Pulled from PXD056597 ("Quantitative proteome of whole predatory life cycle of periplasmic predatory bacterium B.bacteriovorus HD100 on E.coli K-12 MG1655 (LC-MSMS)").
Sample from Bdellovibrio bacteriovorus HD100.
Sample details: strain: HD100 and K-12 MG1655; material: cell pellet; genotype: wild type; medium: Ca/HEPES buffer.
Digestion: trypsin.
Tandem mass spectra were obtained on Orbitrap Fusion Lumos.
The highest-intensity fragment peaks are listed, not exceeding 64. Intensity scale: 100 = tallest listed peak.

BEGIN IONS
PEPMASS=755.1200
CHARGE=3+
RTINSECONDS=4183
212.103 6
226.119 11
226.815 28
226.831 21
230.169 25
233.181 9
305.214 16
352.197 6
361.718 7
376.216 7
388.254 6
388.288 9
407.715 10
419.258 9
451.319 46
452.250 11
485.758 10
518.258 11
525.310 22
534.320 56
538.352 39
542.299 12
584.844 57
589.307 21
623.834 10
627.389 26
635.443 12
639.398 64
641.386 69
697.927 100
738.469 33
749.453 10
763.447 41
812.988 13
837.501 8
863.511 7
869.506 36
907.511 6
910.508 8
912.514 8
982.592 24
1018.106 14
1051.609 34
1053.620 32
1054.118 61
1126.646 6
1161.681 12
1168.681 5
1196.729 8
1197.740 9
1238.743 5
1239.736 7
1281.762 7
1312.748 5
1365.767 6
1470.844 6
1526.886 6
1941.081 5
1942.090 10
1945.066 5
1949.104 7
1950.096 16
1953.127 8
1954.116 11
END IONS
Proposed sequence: [TMTpro]-NTK[TMTpro]DTILMVTSK[TMTpro]
ID confidence: very strong, 99%
Not ruled out: none in contention
Modified residues: a TMTpro tag on the N-terminus, a TMTpro tag on K3 and a TMTpro tag on K12 | Theoretical neutral mass: 2262.3439 Da | Precursor error: -2.5 ppm | Bonds covered: 9 of 11 | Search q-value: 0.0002 | Protein match: DNA gyrase subunit A (gyrA, Q6MRR7) | Residues: 708-719 | Species: Bdellovibrio bacteriovorus | Precursor neutral mass: 2262.338 Da | Stretches of unproven order: T2-D4
Peak labels:
| m/z | ion |
|---|---|
| 305.214 | tag ion |
| 419.258 | b1 |
| 451.319 | y1 |
| 525.310 | b4-H2O^2+ |
| 534.320 | b4^2+ |
| 538.352 | y2 |
| 584.844 | b5^2+ |
| 639.398 | y3 |
| 641.386 | b6^2+ |
| 697.927 | b7^2+ |
| 738.469 | y4 |
| 749.453 | prec-NH3^3+ |
| 763.447 | b8^2+ |
| 812.988 | b9^2+ |
| 863.511 | b10^2+ |
| 869.506 | y5 |
| 982.592 | y6 |
| 1168.681 | b5 |
| 1196.729 | y8 |
| 1197.740 | y8 13C |
| 1281.762 | b6 |